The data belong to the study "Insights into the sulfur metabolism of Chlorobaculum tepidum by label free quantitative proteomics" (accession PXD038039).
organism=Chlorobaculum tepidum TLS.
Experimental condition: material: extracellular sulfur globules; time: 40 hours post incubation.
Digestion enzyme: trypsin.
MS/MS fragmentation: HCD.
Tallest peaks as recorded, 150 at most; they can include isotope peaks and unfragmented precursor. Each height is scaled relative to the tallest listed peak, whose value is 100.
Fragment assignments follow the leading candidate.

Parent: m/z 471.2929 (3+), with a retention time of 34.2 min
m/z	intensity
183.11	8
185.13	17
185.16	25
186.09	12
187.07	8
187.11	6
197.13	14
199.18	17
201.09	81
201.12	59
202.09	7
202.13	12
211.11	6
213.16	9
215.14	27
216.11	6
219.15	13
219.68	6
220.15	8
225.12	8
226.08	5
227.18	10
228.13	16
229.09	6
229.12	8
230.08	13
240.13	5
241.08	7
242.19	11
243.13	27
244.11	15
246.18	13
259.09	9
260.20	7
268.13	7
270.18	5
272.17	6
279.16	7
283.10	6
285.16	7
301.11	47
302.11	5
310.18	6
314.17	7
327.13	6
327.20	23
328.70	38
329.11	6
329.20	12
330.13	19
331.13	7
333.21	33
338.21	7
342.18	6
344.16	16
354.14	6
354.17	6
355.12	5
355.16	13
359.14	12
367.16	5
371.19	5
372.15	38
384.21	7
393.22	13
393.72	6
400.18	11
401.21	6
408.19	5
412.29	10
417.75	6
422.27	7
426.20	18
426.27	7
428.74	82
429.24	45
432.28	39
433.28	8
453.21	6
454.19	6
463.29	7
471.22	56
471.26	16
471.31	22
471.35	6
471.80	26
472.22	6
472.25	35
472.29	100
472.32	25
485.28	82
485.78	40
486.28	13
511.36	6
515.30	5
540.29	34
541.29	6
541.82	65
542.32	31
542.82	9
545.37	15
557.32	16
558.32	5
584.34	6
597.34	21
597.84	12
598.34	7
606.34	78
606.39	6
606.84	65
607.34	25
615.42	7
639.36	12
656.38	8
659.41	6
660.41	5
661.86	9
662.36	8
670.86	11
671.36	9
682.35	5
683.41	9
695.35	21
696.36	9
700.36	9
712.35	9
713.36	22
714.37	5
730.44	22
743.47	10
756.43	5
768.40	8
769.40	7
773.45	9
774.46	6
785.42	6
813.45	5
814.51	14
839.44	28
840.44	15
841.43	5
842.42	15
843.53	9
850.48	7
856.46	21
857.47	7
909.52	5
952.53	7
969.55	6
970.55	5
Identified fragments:
ion	m/z
b2+	242.19
y2+	246.18
y3+	333.21
b4+	412.29
y4+	432.28
y4+ M+1	433.28
b5+	511.36
y5+	545.37
y6+	659.41
y6+ M+1	660.41
y7-NH3+	756.43
y7+	773.45
y7+ M+1	774.46
b8-NH3+	850.48
Possible sequences:
#1 IKAVVQNNIVSVK: fairly high
Modified residues: none
Calculated mass: 1410.8558 Da
Precursor error: +0.7 ppm
Cleavages seen: 9 of 12
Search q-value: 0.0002
Species: Chlorobaculum tepidum